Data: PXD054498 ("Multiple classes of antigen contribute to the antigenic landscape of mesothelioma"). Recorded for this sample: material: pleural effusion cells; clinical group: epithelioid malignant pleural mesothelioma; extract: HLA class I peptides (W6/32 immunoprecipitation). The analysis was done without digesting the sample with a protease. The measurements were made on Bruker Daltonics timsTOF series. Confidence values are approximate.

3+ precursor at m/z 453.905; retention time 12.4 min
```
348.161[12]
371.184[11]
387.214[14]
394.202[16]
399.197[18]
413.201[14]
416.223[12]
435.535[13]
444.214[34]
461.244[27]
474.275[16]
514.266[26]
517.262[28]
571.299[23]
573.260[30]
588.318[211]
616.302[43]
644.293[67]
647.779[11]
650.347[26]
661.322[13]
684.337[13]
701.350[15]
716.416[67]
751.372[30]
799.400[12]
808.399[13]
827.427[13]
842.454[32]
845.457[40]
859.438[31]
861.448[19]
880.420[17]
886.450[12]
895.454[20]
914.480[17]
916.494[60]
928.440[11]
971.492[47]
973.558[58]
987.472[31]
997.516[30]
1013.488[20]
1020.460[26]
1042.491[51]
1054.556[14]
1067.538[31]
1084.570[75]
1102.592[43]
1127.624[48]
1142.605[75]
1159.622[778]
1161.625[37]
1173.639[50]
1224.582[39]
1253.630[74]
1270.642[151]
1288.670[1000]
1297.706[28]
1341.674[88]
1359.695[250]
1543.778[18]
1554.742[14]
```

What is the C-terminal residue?
Tryptophan [W].

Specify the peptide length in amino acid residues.
Residue count: 11.

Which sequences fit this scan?
1. AESRAEKNRLW (prob. 0.99)

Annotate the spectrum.
  474.275 y3+ +RLW
  588.318 y4+ +N
  716.416 y5+ +K
  845.457 y6+ +E
  916.494 y7+ +A
  1159.622 y9+ +SR
  387.214 y9+++
  1288.670 y10+ +E
  444.214 b4+
  644.293 b6+ +AE
  571.299 y4-NH3+
  1142.605 y9-NH3+
  1270.642 y10-H2O+
  416.223 a4+
  616.302 a6+
  1359.695 precursor+